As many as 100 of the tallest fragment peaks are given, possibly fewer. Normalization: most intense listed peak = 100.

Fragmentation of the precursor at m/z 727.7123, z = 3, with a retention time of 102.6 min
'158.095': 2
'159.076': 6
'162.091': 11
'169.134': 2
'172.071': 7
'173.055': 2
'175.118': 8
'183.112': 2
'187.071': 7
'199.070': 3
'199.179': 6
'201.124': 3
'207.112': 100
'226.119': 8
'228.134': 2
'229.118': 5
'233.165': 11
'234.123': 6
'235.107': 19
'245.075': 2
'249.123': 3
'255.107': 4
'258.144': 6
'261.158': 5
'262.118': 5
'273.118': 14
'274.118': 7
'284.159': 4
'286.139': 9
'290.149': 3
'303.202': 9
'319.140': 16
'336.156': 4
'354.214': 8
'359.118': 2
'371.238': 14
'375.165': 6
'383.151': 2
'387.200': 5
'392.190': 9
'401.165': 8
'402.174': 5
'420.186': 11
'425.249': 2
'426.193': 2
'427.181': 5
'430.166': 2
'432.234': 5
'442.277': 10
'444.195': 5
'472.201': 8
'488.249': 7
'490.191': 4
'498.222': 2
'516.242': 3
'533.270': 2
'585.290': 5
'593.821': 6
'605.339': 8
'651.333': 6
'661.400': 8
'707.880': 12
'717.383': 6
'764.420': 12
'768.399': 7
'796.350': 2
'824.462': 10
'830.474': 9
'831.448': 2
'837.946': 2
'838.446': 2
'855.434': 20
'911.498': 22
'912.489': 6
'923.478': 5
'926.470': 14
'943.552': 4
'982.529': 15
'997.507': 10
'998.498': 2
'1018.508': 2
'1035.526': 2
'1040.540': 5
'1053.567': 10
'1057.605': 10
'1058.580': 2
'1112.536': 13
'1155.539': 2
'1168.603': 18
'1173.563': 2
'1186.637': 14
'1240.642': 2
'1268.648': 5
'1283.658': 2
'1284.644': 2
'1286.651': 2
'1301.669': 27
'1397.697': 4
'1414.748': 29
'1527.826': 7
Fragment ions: 207.112 [a2] | 235.107 [b2] | 255.107 [int. TGN-H2O] | 273.118 [int. TGN] | 286.139 [int. EGV] | 303.202 [y3] | 319.140 [int. GNF] | 336.156 [b3] | 359.118 [int. DEN] | 375.165 [b4-H2O] | 420.186 [int. FTGN] | 472.201 [int. IDEN] | 490.191 [b5-NH3] | 593.821 [y10(2+)] | 651.333 [y11(2+)] | 707.880 [y12(2+)] | 717.383 [y6] | 764.420 [y13(2+)] | 830.474 [y7] | 837.946 [y14(2+)] | 838.446 [y14(2+) isotope] | 923.478 [y16(2+)] | 943.552 [y8] | 1057.605 [y9] | 1186.637 [y10] | 1283.658 [y11-H2O] | 1284.644 [y11-NH3] | 1301.669 [y11] | 1414.748 [y12] | 1527.826 [y13]
Candidate peptides:
* SFTGNFIIDENILREEGVK [99%]
Chemical formula: C97H153N25O32; Calculated monoisotopic mass: 2180.1113 Da; Intensity explained: 46%; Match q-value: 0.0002; From protein: Hydroxysteroid dehydrogenase-like protein 2 (HSDL2, A0ABI7WWQ2); Location: 239-257; Observed mass: 2180.115 Da; Order taken from the database: S1-F2, G4-N5, R14-E16, G17-K19

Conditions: The sample originates from Felis catus. Sample conditions: material: brain tissue; health: healthy. The enzyme used for digestion was trypsin. Instrument = Q Exactive HF; fragmentation = HCD.